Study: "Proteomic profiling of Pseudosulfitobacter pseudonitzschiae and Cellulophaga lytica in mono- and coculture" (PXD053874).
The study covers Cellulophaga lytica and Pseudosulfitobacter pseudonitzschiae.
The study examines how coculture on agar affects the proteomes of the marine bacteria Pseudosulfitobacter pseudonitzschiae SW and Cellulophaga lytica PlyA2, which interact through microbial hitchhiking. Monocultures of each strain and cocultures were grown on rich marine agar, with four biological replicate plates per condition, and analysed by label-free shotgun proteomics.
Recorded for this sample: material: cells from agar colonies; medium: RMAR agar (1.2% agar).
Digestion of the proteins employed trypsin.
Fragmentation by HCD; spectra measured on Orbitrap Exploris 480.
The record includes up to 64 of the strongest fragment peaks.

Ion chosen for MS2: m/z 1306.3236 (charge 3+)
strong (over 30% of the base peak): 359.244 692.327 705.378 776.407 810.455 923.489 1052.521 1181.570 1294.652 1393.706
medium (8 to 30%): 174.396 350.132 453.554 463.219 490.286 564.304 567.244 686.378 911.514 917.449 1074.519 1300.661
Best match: SFDITQPQPQLFVTPDFAYLSQVLEEFANTMALR
P(correct): 0.90
Other possibilities: -
Calculated mass: 3915.9393 Da
Error: +2.5 ppm
Backbone bonds with an ion: 13 of 33
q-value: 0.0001
From protein: Phenylalanine 4-monooxygenase (Celly_0690, F0RBQ8)
Position in protein: 264-297
Stretches of unproven order: S1-D3, T5-Q6, P7-Q8, P9-Q22, N29-T30, A32-R34
Identified fragments:
* 350.13 = b_3
* 359.24 = y_3
* 463.22 = b_4
* 490.29 = y_4
* 692.33 = b_6
* 705.38 = y_6
* 776.41 = y_7
* 917.45 = b_8
* 923.49 = y_8
* 1052.52 = y_9
* 1181.57 = y_10
* 1294.65 = y_11
* 1300.66 = precursor-NH3³⁺
* 1393.71 = y_12